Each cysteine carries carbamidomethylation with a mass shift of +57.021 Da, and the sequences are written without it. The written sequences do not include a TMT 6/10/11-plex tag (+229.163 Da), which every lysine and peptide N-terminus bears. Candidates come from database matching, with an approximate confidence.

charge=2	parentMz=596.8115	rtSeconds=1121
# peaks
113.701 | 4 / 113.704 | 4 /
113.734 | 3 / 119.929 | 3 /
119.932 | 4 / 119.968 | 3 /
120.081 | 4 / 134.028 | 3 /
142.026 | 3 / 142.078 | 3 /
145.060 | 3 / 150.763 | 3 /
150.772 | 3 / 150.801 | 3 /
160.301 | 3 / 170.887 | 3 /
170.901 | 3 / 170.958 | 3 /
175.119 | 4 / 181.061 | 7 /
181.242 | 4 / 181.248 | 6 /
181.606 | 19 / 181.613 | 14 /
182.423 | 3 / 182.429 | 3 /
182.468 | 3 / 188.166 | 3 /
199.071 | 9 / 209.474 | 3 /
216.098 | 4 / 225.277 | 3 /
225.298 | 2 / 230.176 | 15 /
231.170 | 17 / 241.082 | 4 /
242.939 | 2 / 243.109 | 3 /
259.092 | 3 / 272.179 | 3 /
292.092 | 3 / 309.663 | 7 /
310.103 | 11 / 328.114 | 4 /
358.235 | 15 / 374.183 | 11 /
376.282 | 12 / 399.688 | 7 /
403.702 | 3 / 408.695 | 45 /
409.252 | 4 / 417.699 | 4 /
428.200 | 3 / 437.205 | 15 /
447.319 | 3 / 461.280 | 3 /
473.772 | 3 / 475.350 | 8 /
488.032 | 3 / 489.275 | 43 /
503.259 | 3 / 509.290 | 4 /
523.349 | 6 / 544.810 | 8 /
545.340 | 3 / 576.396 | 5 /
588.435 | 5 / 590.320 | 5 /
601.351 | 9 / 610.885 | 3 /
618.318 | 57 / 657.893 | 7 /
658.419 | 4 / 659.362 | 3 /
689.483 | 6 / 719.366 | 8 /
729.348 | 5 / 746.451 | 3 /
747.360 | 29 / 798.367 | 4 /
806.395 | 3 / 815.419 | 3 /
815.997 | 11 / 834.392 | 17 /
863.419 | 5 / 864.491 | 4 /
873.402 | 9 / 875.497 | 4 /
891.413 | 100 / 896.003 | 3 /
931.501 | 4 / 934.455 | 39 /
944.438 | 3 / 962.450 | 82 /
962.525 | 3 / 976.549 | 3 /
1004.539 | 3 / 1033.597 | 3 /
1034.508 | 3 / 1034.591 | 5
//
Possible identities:
1) GAMEESGAVL - confident
Mods: only the fixed ones; Chemical formula: C47[13C]4H86N11[15N]O18S; Calculated mass: 1191.6008 Da; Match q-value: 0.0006; Source protein: Mannitol-1-phosphate 5-dehydrogenase (mtlD, Q8XDG9); Species: Escherichia coli; Neutral mass: 1191.608 Da; Termini: one end was not made by the enzyme
Ions assigned: 145.06 (int(SG)); 216.10 (int(SGA)); 231.17 (y2); 241.08 (int(EE-H2O)); 259.09 (int(EE)); 358.24 (b2); 461.28 (a3); 489.28 (b3); 590.32 (a4); 618.32 (b4); 719.37 (a5); 729.35 (b5-H2O); 747.36 (b5); 806.40 (a6); 834.39 (b6); 863.42 (a7); 873.40 (b7-H2O); 891.41 (b7); 934.46 (a8); 944.44 (b8-H2O); 962.45 (b8)

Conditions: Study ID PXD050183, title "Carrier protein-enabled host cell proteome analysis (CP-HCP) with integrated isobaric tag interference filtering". Derived from Escherichia coli. Recorded for this sample: strain: DH5-alpha; material: cell lysate digest; medium: LB broth. Digested with trypsin. Fragmentation by HCD; spectra measured on Orbitrap Fusion.